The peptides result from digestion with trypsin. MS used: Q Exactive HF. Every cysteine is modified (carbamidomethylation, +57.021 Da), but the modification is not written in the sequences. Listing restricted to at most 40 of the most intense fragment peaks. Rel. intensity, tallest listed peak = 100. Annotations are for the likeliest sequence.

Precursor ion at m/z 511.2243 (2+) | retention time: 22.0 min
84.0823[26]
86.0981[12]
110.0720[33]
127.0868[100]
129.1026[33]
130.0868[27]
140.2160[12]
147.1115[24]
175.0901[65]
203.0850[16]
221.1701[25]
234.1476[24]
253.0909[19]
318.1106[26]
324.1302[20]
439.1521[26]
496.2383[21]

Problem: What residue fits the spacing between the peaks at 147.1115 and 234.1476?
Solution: The difference is 87.0361, which corresponds to serine (S), residue mass 87.0320.

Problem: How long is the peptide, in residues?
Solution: Number of residues: 9.

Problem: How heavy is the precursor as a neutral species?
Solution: M = (m/z − 1.00728) × 2 = 1020.434 Da.

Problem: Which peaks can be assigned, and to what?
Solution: 147.1115 is y1 | 234.1476 is y2 | 496.2383 is y4 | 203.0850 is b2 | 318.1106 is b3 | 129.1026 is y1-H2O | 130.0868 is y1-NH3 | 175.0901 is a2 | 253.0909 is int HD | 324.1302 is int DAH | 439.1521 is int DAHD | 110.0720 is H immonium

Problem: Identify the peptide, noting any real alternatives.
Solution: AMDAHDFSK
Probability: 99%
Other candidates: none in contention

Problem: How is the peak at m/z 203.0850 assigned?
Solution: The peak at m/z 203.0850 comes from b2, that is, the first 2 residues (AM), charge 1+.

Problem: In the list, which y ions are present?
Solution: y1, y2 and y4.